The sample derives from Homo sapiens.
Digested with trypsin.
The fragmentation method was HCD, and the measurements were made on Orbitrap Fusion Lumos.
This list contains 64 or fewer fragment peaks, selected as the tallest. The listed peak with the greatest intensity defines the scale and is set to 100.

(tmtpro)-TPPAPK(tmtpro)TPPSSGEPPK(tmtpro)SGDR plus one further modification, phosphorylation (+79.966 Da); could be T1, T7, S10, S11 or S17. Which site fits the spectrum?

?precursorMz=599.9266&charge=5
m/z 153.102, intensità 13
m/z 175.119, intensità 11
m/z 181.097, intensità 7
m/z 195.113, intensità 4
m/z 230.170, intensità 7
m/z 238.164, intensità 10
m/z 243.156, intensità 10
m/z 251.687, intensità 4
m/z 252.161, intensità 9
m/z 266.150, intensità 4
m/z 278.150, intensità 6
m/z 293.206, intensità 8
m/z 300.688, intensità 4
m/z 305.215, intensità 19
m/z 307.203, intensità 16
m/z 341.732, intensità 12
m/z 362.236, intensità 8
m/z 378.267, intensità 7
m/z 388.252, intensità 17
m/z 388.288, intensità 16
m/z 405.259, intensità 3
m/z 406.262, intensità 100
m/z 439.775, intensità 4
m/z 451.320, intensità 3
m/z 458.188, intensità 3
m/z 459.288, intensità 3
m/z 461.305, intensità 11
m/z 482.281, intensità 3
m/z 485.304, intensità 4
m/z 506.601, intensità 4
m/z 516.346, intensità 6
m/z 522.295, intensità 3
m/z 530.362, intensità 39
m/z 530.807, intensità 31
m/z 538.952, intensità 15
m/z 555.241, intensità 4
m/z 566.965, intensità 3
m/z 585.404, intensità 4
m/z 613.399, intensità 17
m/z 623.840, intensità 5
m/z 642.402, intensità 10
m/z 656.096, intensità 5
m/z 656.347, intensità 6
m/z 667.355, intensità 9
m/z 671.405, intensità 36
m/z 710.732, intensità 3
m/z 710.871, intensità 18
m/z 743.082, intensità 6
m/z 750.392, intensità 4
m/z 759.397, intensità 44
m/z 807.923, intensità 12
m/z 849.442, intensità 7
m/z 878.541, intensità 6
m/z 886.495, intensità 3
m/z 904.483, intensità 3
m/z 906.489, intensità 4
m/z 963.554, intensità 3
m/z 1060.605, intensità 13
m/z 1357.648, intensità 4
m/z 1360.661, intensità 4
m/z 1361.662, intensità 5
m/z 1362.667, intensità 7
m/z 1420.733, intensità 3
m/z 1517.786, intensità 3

The site is T7, and the peptide is written (tmtpro)-TPPAPK(tmtpro)T(ph)PPSSGEPPK(tmtpro)SGDR. Ion evidence (y13^3 at 538.952, y11^2 at 710.871 and y12^2 at 759.397) fits T7, not S10. T7 fits y13^3 at 538.952, y11^2 at 710.871 and y12^2 at 759.397; the alternative, S11, fails to. Judged by b1 at 406.262 and b4 at 671.405, the fit is to T7 and not to T1.

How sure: 99%
Identified fragments: 175.119 y1 | 195.113 int. PP | 266.150 int. PPA | 305.215 tag ion | 378.267 a1 | 406.262 b1 | 458.188 int. PSSGE | 482.281 y6^2 | 485.304 b2-H2O | 506.601 y12^3 | 522.295 y7-NH3^2 | 530.362 int. PK(tmtpro) | 530.807 y7^2 | 538.952 y13^3 | 555.241 int. PPSSGE | 623.840 y9^2 | 642.402 b7-H3PO4^2 | 667.355 y10^2 | 671.405 b4 | 710.871 y11^2 | 750.392 y12-H2O^2 | 759.397 y12^2 | 807.923 y13^2 | 849.442 y14-H3PO4^2 | 886.495 int. PPK(tmtpro)SGD | 963.554 y6 | 1060.605 y7 | 1420.733 y11 | 1517.786 y12